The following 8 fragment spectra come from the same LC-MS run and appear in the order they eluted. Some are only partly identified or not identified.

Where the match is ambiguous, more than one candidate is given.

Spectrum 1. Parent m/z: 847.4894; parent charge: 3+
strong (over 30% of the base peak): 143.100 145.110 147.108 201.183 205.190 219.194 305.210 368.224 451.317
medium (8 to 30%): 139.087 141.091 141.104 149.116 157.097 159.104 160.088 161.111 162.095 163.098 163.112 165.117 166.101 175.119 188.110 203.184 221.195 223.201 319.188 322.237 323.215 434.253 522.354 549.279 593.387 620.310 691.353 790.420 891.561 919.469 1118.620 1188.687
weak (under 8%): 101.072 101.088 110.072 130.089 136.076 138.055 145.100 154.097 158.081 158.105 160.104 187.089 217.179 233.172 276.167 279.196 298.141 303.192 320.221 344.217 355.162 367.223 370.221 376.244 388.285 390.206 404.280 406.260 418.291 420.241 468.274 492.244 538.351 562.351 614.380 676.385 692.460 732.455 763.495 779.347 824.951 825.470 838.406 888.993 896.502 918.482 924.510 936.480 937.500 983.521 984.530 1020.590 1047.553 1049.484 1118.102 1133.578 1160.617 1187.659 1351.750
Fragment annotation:
mz,ion
451.32,y1 +K[iTRAQ8plex]
522.35,y2 +A
593.39,y3 +A
692.46,y4 +V
763.50,y5 +A
891.56,y7 +GA
1020.59,y8 +E
1188.69,y10 +PA
434.25,b1 +[iTRAQ8plex]-E
549.28,b2 +D
620.31,b3 +A
691.35,b4 +A
790.42,b5 +V
919.47,b6 +E
1351.75,b7 +K[iTRAQ8plex]
676.39,b7^2
824.95,b10^2 +PAE
888.99,b12^2 +GA
924.51,b13^2 +A
406.26,a1
305.21,tag ion
Putative peptide: [iTRAQ8plex]-EDAAVEK[iTRAQ8plex]PAEGAAVAAK[iTRAQ8plex] with an M+1 precursor - very strong
PTMs: an iTRAQ 8-plex tag on the N-terminus, an iTRAQ 8-plex tag on K7 and an iTRAQ 8-plex tag on K17
Bond coverage: 14 of 16

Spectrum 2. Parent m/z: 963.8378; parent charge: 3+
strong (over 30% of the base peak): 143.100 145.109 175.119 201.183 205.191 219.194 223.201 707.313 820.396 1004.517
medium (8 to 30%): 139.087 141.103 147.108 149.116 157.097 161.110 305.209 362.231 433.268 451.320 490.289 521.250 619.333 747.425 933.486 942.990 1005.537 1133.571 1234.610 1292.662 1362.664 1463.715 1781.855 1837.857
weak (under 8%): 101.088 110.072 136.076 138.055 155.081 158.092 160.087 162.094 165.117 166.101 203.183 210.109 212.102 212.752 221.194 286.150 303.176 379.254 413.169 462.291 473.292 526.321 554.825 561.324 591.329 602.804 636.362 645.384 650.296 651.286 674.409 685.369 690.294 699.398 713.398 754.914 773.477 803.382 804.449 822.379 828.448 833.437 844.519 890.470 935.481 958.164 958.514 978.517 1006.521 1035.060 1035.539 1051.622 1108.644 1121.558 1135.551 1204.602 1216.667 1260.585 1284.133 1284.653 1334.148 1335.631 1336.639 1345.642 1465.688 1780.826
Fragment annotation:
mz,ion
175.12,y1 +R
303.18,y2 +Q
521.25,y4 +SM
650.30,y5 +E
707.31,y6 +G
820.40,y7 +L
933.49,y8 +I
1004.52,y9 +A
1133.57,y10 +E
1234.61,y11 +T
1362.66,y12 +Q
1463.72,y13 +T
1780.83,y16 +PGY
1837.86,y17 +G
362.23,b1 +[iTRAQ8plex]-G
490.29,b2 +Q
619.33,b3 +E
1051.62,b4 +K[iTRAQ8plex]
526.32,b4^2
1108.64,b5 +G
554.83,b5^2
713.40,b8^2 +PGY
942.99,b12^2
978.52,b13^2 +A
1035.06,b14^2 +I
158.09,y1-NH3
286.15,y2-NH3
690.29,y6-NH3
803.38,y7-NH3
1345.64,y12-NH3
754.91,b9-H2O^2
1284.65,b19-H2O^2
462.29,a2
591.33,a3
212.10,internal GPG
747.43,internal QEK[iTRAQ8plex]G
136.08,immonium Y
Putative peptide: [iTRAQ8plex]-GQEK[iTRAQ8plex]GPGYTQTEAILGESMQR with an M+1 precursor - very strong
PTMs: an iTRAQ 8-plex tag on the N-terminus and an iTRAQ 8-plex tag on K4
Bond coverage: 17 of 20

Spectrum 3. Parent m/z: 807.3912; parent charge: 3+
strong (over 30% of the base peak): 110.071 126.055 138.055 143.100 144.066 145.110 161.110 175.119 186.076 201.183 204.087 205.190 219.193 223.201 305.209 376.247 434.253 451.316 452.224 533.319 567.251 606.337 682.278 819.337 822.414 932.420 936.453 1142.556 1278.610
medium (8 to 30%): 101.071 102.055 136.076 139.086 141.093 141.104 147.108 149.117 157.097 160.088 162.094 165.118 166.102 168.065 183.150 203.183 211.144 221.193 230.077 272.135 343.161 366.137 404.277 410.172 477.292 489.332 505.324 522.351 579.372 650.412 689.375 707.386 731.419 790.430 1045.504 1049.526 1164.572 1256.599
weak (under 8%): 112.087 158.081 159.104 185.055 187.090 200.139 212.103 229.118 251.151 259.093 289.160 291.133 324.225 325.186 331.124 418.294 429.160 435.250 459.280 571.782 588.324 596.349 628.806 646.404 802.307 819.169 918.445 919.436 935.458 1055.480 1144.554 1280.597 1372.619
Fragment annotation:
mz,ion
175.12,y1 +R
289.16,y2 +N
452.22,y3 +Y
567.25,y4 +D
682.28,y5 +D
819.34,y6 +H
410.17,y6^2
932.42,y7 +L
1045.50,y8 +L
1142.56,y9 +P
571.78,y9^2
1256.60,y10 +N
628.81,y10^2
376.25,b1 +[iTRAQ8plex]-A
477.29,b2 +T
606.34,b3 +E
707.39,b4 +T
822.41,b5 +N[Deamidated]
936.45,b6 +N
1164.57,b8 +LD
1278.61,b9 +N
272.14,y2-NH3
802.31,y6-NH3
588.32,b3-H2O
689.38,b4-H2O
918.45,b6-H2O
919.44,b6-NH3
183.15,internal PL-CO
211.14,internal PL
212.10,internal NP
229.12,internal LD
230.08,internal N[Deamidated]N
251.15,internal LH
324.23,internal PLL
325.19,internal NPL
331.12,internal TN[Deamidated]N
343.16,internal N[Deamidated]NL
102.06,immonium E
110.07,immonium H
112.09,immonium R-NH3
136.08,immonium Y
305.21,tag ion
Putative peptide: [iTRAQ8plex]-ATETN[Deamidated]NLDNPLLHDDYNR - strong or [iTRAQ8plex]-ATETNN[Deamidated]LDNPLLHDDYNR - very weak
The fragments leave the site open.
PTMs: an iTRAQ 8-plex tag on the N-terminus and deamidation on N5
Error: -1.7 ppm
Bond coverage: 16 of 17

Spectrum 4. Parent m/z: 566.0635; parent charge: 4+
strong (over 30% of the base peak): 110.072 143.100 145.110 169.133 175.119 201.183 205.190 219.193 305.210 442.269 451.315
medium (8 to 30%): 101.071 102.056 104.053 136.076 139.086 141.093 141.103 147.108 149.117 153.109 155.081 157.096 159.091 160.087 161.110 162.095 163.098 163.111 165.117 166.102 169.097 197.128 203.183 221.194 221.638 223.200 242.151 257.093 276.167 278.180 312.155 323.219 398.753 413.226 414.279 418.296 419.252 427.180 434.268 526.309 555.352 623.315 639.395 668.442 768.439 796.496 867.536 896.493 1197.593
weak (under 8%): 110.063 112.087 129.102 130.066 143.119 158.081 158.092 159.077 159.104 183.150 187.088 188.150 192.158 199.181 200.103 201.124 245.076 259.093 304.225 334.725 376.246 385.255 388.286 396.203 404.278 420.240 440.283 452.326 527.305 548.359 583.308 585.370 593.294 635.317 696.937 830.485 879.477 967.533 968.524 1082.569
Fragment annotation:
mz,ion
175.12,y1 +R
276.17,y2 +T
413.23,y3 +H
526.31,y4 +L
639.40,y5 +L
768.44,y6 +E
896.49,y7 +Q
967.53,y8 +A
1082.57,y9 +D
1197.59,y10 +D
442.27,b1 +[iTRAQ8plex]-H
221.64,b1^2
555.35,b2 +L
278.18,b2^2
668.44,b3 +L
334.73,b3^2
796.50,b4 +Q
398.75,b4^2
867.54,b5 +A
434.27,b5^2
158.09,y1-NH3
396.20,y3-NH3
879.48,y7-NH3
414.28,a1
312.16,internal PVD
427.18,internal PVDD
101.07,immonium Q
102.06,immonium E
110.07,immonium H
112.09,immonium R-NH3
305.21,tag ion
Putative peptide: [iTRAQ8plex]-HLLQAPVDDAQELLHTR with an M+1 precursor - very strong
PTMs: an iTRAQ 8-plex tag on the N-terminus
Bond coverage: 15 of 16

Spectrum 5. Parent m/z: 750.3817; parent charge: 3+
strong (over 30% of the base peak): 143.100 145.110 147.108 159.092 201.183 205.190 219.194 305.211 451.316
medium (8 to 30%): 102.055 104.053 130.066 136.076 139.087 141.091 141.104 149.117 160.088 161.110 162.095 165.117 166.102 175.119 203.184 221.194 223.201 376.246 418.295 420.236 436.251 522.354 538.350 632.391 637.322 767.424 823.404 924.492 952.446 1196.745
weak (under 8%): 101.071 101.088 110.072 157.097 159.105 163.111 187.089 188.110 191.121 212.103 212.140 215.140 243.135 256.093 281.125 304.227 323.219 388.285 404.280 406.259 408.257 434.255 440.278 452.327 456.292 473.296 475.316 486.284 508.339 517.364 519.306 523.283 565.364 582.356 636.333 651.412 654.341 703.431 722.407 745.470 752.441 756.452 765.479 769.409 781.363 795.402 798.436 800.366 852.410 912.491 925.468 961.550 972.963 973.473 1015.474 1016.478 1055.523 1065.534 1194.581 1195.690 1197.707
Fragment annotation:
mz,ion
451.32,y1 +K[iTRAQ8plex]
522.35,y2 +A
752.44,y4 +TE
924.49,y6 +N[Deamidated]G
1055.52,y7 +M
436.25,b1 +[iTRAQ8plex]-M
523.28,b2 +S
637.32,b4 +GG
823.40,b5 +W
952.45,b6 +E
1065.53,b7 +L
1194.58,b8 +E
408.26,a1
102.06,immonium E
104.05,immonium M
159.09,immonium W
305.21,tag ion
Putative peptide: [iTRAQ8plex]-MSGGWELEMN[Deamidated]GTEAK[iTRAQ8plex] - moderate or [iTRAQ8plex]-MSGGWELEMNGTEAK[iTRAQ8plex] with an M+1 precursor - very weak
Either deamidation, or the instrument picked a heavier isotope.

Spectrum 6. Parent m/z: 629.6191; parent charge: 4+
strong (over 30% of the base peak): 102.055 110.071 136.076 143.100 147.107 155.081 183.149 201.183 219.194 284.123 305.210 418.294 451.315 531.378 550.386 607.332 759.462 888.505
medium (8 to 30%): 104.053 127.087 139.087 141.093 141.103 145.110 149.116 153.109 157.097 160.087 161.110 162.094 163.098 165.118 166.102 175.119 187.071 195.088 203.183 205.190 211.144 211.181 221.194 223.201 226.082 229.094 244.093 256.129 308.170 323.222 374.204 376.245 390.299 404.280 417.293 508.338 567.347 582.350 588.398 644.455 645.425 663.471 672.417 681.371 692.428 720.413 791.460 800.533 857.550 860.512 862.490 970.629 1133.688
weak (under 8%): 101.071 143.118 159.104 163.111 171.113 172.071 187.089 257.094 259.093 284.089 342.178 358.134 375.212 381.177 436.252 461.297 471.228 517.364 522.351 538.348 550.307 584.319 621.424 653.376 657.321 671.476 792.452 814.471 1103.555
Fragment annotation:
mz,ion
451.32,y1 +K[iTRAQ8plex]
550.39,y2 +V
663.47,y3 +I
800.53,y4 +H
857.55,y5 +G
970.63,y6 +I
1133.69,y7 +Y
567.35,y7^2
672.42,y9^2 +PI
418.29,b1 +[iTRAQ8plex]-I
531.38,b2 +L
588.40,b3 +G
645.43,b4 +G
759.46,b5 +N
888.51,b6 +E
390.30,a1
860.51,a6
229.09,internal GGN
284.12,internal EPG
308.17,internal IGH
358.13,internal GGNE
374.20,internal PIY
381.18,internal PGEP
657.32,internal PGEPIY
681.37,internal PIYIGH
102.06,immonium E
110.07,immonium H
136.08,immonium Y
305.21,tag ion
Putative peptide: [iTRAQ8plex]-ILGGNEPGEPIYIGHIVK[iTRAQ8plex] with an M+1 precursor - very strong
PTMs: an iTRAQ 8-plex tag on the N-terminus and an iTRAQ 8-plex tag on K18
Bond coverage: 14 of 17

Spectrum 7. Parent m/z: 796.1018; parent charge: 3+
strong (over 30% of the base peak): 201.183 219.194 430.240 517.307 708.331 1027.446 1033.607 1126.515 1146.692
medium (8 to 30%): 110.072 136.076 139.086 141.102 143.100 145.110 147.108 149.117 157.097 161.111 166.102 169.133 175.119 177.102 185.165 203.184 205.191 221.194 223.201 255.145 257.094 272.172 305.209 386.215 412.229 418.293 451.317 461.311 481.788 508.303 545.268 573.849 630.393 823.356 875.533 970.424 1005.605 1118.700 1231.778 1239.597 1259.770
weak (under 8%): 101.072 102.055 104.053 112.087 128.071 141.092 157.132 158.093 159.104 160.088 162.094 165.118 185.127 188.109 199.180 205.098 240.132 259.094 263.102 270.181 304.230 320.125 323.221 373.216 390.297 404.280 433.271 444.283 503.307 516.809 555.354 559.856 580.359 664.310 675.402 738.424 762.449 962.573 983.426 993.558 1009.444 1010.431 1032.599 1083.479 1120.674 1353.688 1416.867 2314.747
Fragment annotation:
mz,ion
175.12,y1 +R
272.17,y2 +P
373.22,y3 +T
430.24,y4 +G
545.27,y5 +D
708.33,y6 +Y
823.36,y7 +D
970.42,y8 +F
1027.45,y9 +G
1126.52,y10 +V
1239.60,y11 +I
461.31,b1 +[iTRAQ8plex]-R
762.45,b4 +PFG
875.53,b5 +I
962.57,b6 +S
481.79,b6^2
1033.61,b7 +A
517.31,b7^2
1146.69,b8 +L
573.85,b8^2
1259.77,b9 +I
630.39,b9^2
158.09,y1-NH3
255.15,y2-NH3
412.23,y4-H2O
1009.44,y9-H2O
508.30,b7-H2O^2
1005.61,a7
1118.70,a8
1231.78,a9
157.10,internal VG
157.13,internal AL-CO
177.10,internal FG-CO
185.13,internal AL
205.10,internal FG
263.10,internal FD
270.18,internal IVG
320.13,internal GFD
112.09,immonium R-NH3
136.08,immonium Y
305.21,tag ion
Putative peptide: [iTRAQ8plex]-RPFGISALIVGFDYDGTPR with an M+1 precursor - very strong
PTMs: an iTRAQ 8-plex tag on the N-terminus
Bond coverage: 16 of 18

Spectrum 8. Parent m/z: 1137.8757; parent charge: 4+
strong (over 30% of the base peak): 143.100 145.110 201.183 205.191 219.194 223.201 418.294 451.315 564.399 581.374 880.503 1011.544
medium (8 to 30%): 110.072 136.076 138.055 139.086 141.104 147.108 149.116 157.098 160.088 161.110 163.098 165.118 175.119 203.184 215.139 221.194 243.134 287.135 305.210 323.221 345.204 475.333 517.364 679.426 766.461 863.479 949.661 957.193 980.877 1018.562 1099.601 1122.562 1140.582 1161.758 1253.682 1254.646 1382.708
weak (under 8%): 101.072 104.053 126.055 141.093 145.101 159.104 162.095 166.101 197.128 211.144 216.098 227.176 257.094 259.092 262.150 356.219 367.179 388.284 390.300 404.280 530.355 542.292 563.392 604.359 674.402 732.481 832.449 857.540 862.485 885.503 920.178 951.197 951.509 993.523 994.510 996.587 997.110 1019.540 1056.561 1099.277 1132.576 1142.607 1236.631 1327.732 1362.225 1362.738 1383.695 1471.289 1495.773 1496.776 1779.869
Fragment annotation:
mz,ion
451.32,y1 +K[iTRAQ8plex]
564.40,y2 +L
679.43,y3 +D
766.46,y4 +S
880.50,y5 +N
1011.54,y6 +M
1140.58,y7 +E
1253.68,y8 +L
1382.71,y9 +E
1495.77,y10 +L
418.29,b1 +[iTRAQ8plex]-I
517.36,b2 +V
949.66,b3 +K[iTRAQ8plex]
475.33,b3^2
1161.76,b5 +PN[Deamidated]
581.37,b5^2
674.40,b7^2 +GE
996.59,b10^2 +K[iTRAQ8plex]PD
1327.73,b16^2
885.50,b16^3
957.19,b18^3 +SQ
980.88,b19^3 +A
1018.56,b20^3 +L
1099.28,b22^3 +LE
862.49,y5-H2O
863.48,y5-NH3
993.52,y6-H2O
994.51,y6-NH3
1122.56,y7-H2O
1236.63,y8-NH3
1132.58,y18-NH3^2
1362.74,b17-NH3^2
390.30,a1
215.14,internal LE-CO
216.10,internal SQ
227.18,internal LL
243.13,internal LE
287.14,internal SQA
356.22,internal LLE
530.36,internal K[iTRAQ8plex]P
101.07,immonium Q
104.05,immonium M
305.21,tag ion
1496.78,y10 M+1
Putative peptide: [iTRAQ8plex]-IVK[iTRAQ8plex]PN[Deamidated]GEK[iTRAQ8plex]PDEFESGISQALLELEMNSDLK[iTRAQ8plex] - very strong
PTMs: an iTRAQ 8-plex tag on the N-terminus, an iTRAQ 8-plex tag on K3, deamidation on N5, an iTRAQ 8-plex tag on K8 and an iTRAQ 8-plex tag on K30
Error: -0.4 ppm
Bond coverage: 19 of 29

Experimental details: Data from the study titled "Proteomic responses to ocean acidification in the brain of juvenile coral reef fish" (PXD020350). Species of origin: Acanthochromis polyacanthus. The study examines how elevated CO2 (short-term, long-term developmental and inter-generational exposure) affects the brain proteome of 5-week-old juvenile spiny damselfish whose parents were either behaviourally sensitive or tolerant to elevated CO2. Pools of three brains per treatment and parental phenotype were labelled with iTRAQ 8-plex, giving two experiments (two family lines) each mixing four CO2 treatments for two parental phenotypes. Conditions of this sample: material: whole brain; time: juvenile, 5 weeks old; extract: protein, tryptic peptides, SCX fractionated; mixed channels: control and elevated CO2 (short-term, long-term, inter-generational) for sensitive and tolerant parental phenotypes. Peptides were generated by digestion with trypsin. Instrument = Q Exactive HF.